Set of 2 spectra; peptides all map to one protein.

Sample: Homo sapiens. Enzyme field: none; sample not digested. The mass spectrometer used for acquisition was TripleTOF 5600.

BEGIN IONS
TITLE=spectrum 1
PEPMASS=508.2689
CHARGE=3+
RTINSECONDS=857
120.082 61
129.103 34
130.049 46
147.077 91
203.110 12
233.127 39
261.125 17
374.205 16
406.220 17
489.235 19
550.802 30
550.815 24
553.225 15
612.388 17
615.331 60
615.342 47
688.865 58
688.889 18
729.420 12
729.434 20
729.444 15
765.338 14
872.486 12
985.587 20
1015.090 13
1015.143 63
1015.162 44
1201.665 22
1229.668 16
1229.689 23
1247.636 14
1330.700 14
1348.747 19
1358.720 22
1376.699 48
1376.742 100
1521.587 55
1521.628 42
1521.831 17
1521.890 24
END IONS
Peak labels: 147.077 (y1 +Q) | 612.388 (b5) | 872.486 (b7 +PY) | 985.587 (b8 +L) | 550.815 (b9 2+ +D) | 1229.668 (b10 +E) | 615.331 (b10 2+) | 1376.742 (b11 +F) | 688.865 (b11 2+) | 130.049 (y1-NH3) | 1376.699 (y11-H2O) | 1358.720 (b11-H2O) | 1201.665 (a10) | 261.125 (int. PY) | 489.235 (int. PYLD) | 120.082 (Imm-F)
Interpretation: KQKVQPYLDEFQ
Match confidence: high
Also possible: none found

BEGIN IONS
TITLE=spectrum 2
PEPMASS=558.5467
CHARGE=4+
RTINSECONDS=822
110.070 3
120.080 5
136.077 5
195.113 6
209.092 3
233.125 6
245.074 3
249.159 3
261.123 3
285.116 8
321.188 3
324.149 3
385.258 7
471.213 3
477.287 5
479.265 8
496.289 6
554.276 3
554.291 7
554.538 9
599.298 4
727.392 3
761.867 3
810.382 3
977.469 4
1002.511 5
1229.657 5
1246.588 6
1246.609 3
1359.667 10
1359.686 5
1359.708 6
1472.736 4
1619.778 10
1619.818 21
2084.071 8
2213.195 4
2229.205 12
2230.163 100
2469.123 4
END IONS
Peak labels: 285.116 (y2 +HE) | 599.298 (y4 +KW) | 727.392 (y5 +K) | 1002.511 (y7 +FQ) | 1246.588 (y9 +DE) | 1359.667 (y10 +L) | 761.867 (y11 2+ +Y) | 1619.778 (y12 +P) | 810.382 (y12 2+) | 385.258 (b3 +KQK) | 1229.657 (b10) | 2084.071 (b16) | 120.080 (b2-H2O 2+) | 1359.686 (b11-NH3) | 554.291 (precursor-NH3 4+) | 110.070 (Imm-H) | 136.077 (Imm-Y) | 554.538 (precursor-NH3 4+ iso1)
Interpretation: KQKVQPYLDEFQKKWHE
Match confidence: high
Also possible: none found

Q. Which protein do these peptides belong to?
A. Apolipoprotein A-I (APOA1, P15497, Bos taurus).

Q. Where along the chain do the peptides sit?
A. KQKVQPYLDEFQ (117-128), KQKVQPYLDEFQKKWHE (117-133).

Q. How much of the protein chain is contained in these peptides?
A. Coverage = 17/265 residues = 6%.